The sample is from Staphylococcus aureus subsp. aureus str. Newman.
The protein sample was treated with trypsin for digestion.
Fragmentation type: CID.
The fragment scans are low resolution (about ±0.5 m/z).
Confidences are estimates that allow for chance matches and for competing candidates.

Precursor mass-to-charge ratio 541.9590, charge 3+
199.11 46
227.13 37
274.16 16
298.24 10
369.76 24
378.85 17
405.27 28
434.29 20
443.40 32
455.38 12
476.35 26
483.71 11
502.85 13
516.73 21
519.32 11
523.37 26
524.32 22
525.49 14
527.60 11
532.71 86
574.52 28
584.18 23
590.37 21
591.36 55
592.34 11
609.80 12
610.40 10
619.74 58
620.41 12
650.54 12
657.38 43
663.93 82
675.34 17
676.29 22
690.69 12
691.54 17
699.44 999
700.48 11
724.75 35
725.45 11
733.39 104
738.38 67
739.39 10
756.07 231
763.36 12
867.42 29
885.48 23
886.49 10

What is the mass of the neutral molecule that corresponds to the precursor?
First m/z − 1.00728, then × 3: 1622.855 Da.

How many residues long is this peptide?
14 residues in total.

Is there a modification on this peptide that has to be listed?
No, there is none to report.

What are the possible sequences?
ILAFDPYLTDEKAK (0.99)

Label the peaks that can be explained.
199.11 = a2; 227.13 = b2; 532.71 = y9(2+); 657.38 = b6; 663.93 = y11(2+); 699.44 = y12(2+); 756.07 = y13(2+)

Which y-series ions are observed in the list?
y9, y11, y12 and y13.

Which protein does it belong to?
D-3-phosphoglycerate dehydrogenase (serA, A0A0H3KDB7), residues 169 to 182.